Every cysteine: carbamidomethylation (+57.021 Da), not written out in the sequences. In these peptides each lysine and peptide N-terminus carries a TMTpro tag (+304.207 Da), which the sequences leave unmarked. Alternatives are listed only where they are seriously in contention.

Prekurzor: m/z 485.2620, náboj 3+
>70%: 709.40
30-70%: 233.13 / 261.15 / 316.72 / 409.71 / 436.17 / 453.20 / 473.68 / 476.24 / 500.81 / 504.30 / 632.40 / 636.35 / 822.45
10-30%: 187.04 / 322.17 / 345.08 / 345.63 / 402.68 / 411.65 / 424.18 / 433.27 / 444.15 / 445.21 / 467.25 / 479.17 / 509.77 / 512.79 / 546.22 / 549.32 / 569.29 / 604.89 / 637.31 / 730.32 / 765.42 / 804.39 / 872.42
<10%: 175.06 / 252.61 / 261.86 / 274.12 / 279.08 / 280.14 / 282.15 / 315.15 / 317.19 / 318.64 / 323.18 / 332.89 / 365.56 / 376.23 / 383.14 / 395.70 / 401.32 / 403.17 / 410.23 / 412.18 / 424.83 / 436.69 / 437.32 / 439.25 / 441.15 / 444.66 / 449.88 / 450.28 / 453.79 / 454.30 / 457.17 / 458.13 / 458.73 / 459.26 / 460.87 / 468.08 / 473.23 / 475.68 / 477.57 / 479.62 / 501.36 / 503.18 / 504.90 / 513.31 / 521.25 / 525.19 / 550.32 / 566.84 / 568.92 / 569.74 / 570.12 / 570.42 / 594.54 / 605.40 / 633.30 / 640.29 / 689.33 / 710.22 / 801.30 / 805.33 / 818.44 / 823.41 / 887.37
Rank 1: AGAQGESLNFR
Probability correct: 99%
Mods: only the fixed ones | Calculated mass: 1452.7646 Da | Precursor mass error: -0.3 ppm | Explained intensity: 37% | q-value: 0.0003 | Order not shown by the fragments: none
Assignments: y1 at 175.06, y2 at 322.17, y3 at 436.17, y4 at 549.32, y5 at 636.35, y5^2+ at 318.64, y6 at 765.42, y7 at 822.45, y7^2+ at 411.65, b1 at 376.23, b2 at 433.27, b3 at 504.30, b4 at 632.40, b5 at 689.33, b5^2+ at 345.08, b6 at 818.44, b6^2+ at 409.71, b7^2+ at 453.20, b8^2+ at 509.77, y7-H2O at 804.39, b8-H2O^2+ at 500.81, y4 isotope at 550.32, b4 isotope at 633.30, y5 isotope at 637.31, y7-H2O isotope at 805.33, y7 isotope at 823.41

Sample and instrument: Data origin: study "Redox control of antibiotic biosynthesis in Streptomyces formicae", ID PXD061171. This one is from Streptomyces formicae. The sample: material: whole-cell biomass; medium: SFM agar; time: 5 days growth. The peptides come from proteins digested with trypsin. Mass spectrometer Orbitrap Eclipse, fragmentation CID. MS2 resolution: low (0.5 m/z tolerance).